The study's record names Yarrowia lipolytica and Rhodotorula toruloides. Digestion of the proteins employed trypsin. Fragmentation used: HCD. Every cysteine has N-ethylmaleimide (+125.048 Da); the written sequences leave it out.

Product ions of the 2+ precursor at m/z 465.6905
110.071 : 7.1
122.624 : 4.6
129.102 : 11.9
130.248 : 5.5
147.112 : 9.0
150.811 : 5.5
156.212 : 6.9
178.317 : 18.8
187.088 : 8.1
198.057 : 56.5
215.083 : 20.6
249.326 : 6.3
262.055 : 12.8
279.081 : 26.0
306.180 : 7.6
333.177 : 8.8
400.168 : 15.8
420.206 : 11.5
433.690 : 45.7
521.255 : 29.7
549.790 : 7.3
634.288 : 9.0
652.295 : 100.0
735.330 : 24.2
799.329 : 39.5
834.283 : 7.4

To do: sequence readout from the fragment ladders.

Precursor m/z = 465.6905, charge = 2+, neutral mass = 929.366 Da.

For the y series, read from the C-terminus and start from water plus a proton (19.018):
y1 147.112: +128.094 = K
y 333.177: +186.065 = a gap consistent with W, or A + D, or E + G
y 420.206: +87.029 = S
y 521.255: +101.049 = T
y 652.295: +131.040 = M
y 799.329: +147.034 = M(+15.99)
Going from the last y ion to the whole peptide (MH+): 131.04 = M

Result: MM(+15.99)MTS[186.065 Da]K, incomplete where a mass is shown.

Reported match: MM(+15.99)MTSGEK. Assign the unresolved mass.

The gap of 186.065 is GE, calculated 186.064.
The whole peptide comes to 929.366 Da, against 929.366 measured.

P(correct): 0.99
What each peak is: 652.295 y6 | 433.690 prec-CH4SO 2+ | 799.329 y7 | 521.255 y5 | 279.081 b2 | 735.330 y7-CH4SO | 215.083 b2-CH4SO | 400.168 y7 2+ | 129.102 y1-H2O | 420.206 y4 | 634.288 y6-H2O | 147.112 y1 | 333.177 y3